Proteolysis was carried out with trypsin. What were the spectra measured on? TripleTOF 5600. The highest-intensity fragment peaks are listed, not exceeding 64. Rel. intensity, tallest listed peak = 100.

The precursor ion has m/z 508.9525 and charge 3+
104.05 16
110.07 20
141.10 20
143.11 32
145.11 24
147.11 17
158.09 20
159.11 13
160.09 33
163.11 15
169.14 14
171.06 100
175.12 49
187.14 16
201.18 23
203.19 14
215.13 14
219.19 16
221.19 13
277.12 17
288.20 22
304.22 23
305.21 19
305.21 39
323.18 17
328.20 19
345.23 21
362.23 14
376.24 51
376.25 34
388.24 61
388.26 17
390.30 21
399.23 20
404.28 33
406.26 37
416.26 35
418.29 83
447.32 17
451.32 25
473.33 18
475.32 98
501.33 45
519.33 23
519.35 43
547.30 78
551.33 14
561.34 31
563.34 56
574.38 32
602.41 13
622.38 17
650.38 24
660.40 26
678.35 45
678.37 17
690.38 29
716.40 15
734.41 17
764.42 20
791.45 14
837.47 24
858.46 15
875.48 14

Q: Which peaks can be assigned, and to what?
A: 175.12 -> y_1, 288.20 -> y_2, 416.26 -> y_3, 547.30 -> y_4, 660.40 -> y_5, 875.48 -> y_7, 406.26 -> b_1, 519.35 -> b_2, 650.38 -> b_3, 764.42 -> b_4, 399.23 -> y_3-NH3, 858.46 -> y_7-NH3, 501.33 -> b_2-H2O, 622.38 -> a_3, 104.05 -> immonium M

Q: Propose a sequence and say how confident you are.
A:
1. [iTRAQ8plex]-TLMNTIMQLR (confident)

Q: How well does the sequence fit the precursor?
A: The mass error is -7.5 ppm, as the calculated m/z is 508.9563.

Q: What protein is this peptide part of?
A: SWI/SNF-related matrix-associated actin-dependent regulator of chromatin subfamily A member 2 (Smarca2, Q6DIC0), residues 1009 to 1018 (not unique: other genes encoding it, 1).

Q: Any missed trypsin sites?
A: No, none.

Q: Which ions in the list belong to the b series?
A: b1, b2, b3 and b4.